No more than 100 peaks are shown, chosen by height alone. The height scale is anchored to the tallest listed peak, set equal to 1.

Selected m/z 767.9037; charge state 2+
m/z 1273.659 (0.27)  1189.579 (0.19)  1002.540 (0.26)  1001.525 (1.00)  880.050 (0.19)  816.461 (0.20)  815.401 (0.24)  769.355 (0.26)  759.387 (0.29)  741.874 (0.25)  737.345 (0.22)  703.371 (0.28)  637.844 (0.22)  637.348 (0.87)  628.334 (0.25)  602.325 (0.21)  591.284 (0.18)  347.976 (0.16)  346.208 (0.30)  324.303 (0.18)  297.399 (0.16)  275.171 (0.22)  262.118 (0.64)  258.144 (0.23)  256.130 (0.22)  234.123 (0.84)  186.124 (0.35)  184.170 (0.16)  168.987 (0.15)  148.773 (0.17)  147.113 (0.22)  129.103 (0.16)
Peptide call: NFSK[Carbamidomethyl]GQLTQQAQK
Probability correct: 0.70
Neutral mass: 1533.793 Da
Peak annotations:
147.113  y1
275.171  y2
346.208  y3
602.325  y5
703.371  y6
816.461  y7
1001.525  y9
637.348  y11++
262.118  b2
591.284  b5
1189.579  b10
129.103  y1-H2O
258.144  y2-NH3
628.334  y11-H2O++
815.401  b7-NH3
234.123  a2
759.387  parent-NH3++
637.844  y11++ iso1

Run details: Conditions of this sample: organism: Helicobacter pylori. Digestion: trypsin.